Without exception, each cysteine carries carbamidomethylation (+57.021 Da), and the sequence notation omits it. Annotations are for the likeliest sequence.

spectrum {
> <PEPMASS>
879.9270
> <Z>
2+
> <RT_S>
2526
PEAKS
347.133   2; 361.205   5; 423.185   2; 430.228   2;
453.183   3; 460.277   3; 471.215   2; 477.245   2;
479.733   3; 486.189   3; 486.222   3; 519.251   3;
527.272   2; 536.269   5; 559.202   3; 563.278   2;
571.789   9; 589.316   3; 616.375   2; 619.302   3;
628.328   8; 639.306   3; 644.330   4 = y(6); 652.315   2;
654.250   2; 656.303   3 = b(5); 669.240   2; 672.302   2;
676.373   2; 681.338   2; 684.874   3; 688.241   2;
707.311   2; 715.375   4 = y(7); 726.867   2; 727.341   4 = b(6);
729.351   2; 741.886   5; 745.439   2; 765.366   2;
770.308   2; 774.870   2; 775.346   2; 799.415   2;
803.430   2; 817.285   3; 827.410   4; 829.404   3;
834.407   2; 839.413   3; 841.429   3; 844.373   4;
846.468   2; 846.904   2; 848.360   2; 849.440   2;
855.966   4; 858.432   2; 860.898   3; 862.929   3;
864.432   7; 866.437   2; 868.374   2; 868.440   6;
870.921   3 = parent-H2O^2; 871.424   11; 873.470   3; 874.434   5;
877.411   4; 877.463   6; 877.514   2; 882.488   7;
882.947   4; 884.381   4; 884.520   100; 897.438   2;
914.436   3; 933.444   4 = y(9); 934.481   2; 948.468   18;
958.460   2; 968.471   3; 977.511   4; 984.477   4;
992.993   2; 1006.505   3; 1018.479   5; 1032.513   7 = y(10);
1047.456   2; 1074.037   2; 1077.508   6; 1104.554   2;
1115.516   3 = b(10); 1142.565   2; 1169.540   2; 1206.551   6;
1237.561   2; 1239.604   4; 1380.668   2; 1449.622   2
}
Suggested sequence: ELFEHAVSMAPSDAVR
How sure: probable
Not ruled out: nothing close
Chemical formula: C76H119N21O25S
Calculated monoisotopic mass: 1757.8407 Da
Cleavages seen: 5 of 15
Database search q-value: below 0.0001

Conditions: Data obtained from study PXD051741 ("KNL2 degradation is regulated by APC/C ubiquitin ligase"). The biological source of the sample is Arabidopsis thaliana. Recorded for this sample: extract: IgG bead affinity purification, in-gel tryptic digest. The proteins were cleaved with trypsin. Acquisition instrument: maXis.